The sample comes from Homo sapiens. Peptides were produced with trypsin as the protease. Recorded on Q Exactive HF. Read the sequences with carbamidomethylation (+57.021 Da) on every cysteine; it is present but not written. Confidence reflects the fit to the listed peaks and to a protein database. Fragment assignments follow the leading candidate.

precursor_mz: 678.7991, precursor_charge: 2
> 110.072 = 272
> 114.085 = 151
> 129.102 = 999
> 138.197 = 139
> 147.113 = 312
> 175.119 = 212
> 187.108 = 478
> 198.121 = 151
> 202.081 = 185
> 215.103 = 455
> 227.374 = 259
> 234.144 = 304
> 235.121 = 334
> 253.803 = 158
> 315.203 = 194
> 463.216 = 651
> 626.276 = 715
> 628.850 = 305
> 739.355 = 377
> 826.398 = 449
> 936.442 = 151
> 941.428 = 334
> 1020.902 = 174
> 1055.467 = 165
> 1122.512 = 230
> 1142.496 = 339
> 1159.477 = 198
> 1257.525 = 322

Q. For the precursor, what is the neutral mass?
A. The calculation (m/z − 1.00728) × 2 returns 1355.584 Da.

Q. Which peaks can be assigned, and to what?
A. y1-H2O = 129.10, y1 = 147.11, a2 = 187.11, internal-SN = 202.08, b2 = 215.10, y2 = 234.14, y5 = 463.22, y6 = 626.28, y7 = 739.36, y8 = 826.40, y9 = 941.43, y10 = 1055.47, y11 = 1142.50, y12 = 1257.53

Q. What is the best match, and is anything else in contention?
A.
1. VDSNDSLYGGDSK, probability 0.99

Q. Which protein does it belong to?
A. VPS35 endosomal protein-sorting factor-like (VPS35L, Q7Z3J2), residues 843 to 855.

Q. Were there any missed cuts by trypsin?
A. No missed cleavages.